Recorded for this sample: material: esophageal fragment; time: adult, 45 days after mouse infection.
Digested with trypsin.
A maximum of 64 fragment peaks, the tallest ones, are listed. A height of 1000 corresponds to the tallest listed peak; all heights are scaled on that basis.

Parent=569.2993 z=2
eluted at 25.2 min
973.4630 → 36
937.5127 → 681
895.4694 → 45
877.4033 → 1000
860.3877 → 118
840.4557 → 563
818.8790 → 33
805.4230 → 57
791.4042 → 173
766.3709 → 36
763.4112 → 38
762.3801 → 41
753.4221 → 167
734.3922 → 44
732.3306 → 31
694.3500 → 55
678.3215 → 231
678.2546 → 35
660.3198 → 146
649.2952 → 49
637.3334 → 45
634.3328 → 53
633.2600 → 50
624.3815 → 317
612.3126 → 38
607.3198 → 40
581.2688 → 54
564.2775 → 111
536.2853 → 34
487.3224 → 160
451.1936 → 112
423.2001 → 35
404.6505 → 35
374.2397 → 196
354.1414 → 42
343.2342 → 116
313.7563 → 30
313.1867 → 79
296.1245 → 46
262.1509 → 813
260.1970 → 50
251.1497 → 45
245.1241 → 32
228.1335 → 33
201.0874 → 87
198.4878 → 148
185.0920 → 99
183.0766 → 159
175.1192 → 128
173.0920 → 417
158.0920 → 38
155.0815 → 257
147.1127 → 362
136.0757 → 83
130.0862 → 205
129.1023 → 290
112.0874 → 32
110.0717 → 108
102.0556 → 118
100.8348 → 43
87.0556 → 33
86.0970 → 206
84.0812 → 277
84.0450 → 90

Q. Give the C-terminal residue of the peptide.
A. Lysine [K].

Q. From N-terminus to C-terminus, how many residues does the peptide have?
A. Residue count: 10.

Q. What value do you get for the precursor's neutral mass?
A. From (m/z − 1.00728) × 2 we get 1136.584 Da.

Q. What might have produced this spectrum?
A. EAPSEHINIK
Probability: 0.99

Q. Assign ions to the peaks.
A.
84.0450 → imm(E-H2O)
84.0812 → imm(K-NH3)
86.0970 → imm(L/I)
87.0556 → imm(N)
102.0556 → a1
110.0717 → imm(H)
129.1023 → y1-H2O
130.0862 → y1-NH3
147.1127 → y1
173.0920 → a2
183.0766 → b2-H2O
185.0920 → internal PS
201.0874 → b2
228.1335 → internal IN
251.1497 → internal HI
260.1970 → y2
354.1414 → internal SEH
374.2397 → y3
451.1936 → internal PSEH
487.3224 → y4
564.2775 → internal PSEHI
624.3815 → y5
633.2600 → b6-H2O
678.3215 → internal PSEHIN
753.4221 → y6
840.4557 → y7
860.3877 → b8-H2O
937.5127 → y8

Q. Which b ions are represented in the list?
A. b2.